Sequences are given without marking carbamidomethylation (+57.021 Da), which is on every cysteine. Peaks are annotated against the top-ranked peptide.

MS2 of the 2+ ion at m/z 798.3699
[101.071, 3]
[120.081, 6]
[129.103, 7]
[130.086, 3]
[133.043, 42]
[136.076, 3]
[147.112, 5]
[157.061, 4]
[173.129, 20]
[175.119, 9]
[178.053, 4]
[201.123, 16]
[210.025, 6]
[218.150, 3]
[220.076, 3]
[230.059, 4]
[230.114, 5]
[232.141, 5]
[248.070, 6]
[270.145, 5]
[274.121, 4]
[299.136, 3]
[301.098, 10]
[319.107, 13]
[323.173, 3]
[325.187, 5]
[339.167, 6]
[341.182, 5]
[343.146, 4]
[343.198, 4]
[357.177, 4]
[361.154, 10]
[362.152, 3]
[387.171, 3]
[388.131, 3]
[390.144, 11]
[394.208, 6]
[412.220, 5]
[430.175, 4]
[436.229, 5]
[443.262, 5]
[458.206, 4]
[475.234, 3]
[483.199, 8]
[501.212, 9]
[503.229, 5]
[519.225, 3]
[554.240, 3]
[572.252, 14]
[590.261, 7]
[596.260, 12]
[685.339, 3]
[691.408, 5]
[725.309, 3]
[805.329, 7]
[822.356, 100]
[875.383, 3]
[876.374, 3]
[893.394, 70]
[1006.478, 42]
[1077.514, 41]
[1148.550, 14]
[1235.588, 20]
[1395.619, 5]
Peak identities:
y7+	822.356
y8+	893.394
y9+	1006.478
immonium C(cam)	133.043
y10+	1077.514
y12+	1235.588
a2+	173.129
b2+	201.123
y11+	1148.550
b6-H2O+	572.252
internal CSA	319.107
y5+	596.260
internal CSAA	390.144
b3+	361.154
internal CSA-H2O	301.098
b5-H2O+	501.212
y1+	175.119
y7-NH3+	805.329
b6+	590.261
immonium F	120.081
internal CS	248.070
internal SAA	230.114
y4+	436.229
y13+	1395.619
y2+	232.141
b3-H2O+	343.146
internal LC	274.121
b4-H2O+	430.175
internal CS-H2O	230.059
internal SAAL	343.198
b5+	519.225
y8-NH3+	876.374
y8-H2O+	875.383
b7-H2O+	685.339
y6+	725.309
internal CS-CO	220.076
Sequence: SLCSAALAPECGFGR [99%]
Molecular formula: C66H106N20O22S2; Monoisotopic mass: 1594.7232 Da; Intensity explained: 82%; Bonds covered: 12 of 14; Protein: Diacylglycerol kinase theta (DGKQ, P52824); Residues: 224-238; Observed mass: 1594.725 Da; Residues the ladder does not order: S1-L2, G12-F13

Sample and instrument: Organism: Homo sapiens. Sample details: material: colon tissue; method: LC-MS/MS, Q Exactive HF. Fragmentation was carried out by HCD.